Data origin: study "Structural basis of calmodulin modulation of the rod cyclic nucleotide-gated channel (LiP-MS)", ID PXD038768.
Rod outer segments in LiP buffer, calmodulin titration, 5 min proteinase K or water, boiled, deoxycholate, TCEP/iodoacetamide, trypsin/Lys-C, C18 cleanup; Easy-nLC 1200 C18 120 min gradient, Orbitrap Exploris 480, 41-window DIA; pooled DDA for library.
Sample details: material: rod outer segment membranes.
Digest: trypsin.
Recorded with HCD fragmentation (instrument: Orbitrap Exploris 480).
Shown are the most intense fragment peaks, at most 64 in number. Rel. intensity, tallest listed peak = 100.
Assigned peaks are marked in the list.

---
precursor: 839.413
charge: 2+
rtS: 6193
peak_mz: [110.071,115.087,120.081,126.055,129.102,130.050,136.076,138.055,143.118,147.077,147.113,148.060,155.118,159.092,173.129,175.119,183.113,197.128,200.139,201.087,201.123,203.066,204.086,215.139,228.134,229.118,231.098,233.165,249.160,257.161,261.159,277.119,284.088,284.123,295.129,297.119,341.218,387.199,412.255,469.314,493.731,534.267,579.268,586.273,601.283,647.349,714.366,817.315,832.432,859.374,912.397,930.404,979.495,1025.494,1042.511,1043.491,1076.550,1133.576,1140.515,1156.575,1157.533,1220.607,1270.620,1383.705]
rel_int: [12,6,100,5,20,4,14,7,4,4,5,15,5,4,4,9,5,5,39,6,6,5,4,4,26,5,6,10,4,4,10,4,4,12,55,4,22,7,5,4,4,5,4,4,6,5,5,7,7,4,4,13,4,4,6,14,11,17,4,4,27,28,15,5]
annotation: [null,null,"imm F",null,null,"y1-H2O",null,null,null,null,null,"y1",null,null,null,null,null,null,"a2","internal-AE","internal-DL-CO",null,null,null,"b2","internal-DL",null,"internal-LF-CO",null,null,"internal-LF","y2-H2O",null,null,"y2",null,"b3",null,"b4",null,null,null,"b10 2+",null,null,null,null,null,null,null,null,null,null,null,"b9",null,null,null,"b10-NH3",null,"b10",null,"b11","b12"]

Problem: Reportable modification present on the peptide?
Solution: None.

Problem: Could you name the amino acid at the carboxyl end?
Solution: E (glutamate).

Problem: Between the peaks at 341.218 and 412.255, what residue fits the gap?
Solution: Gap 71.037: alanine (A), residue mass 71.037.

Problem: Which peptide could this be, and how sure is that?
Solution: NLLAEEKDEDLLFE, 99%

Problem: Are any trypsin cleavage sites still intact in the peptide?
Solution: 1 left uncut: after K7.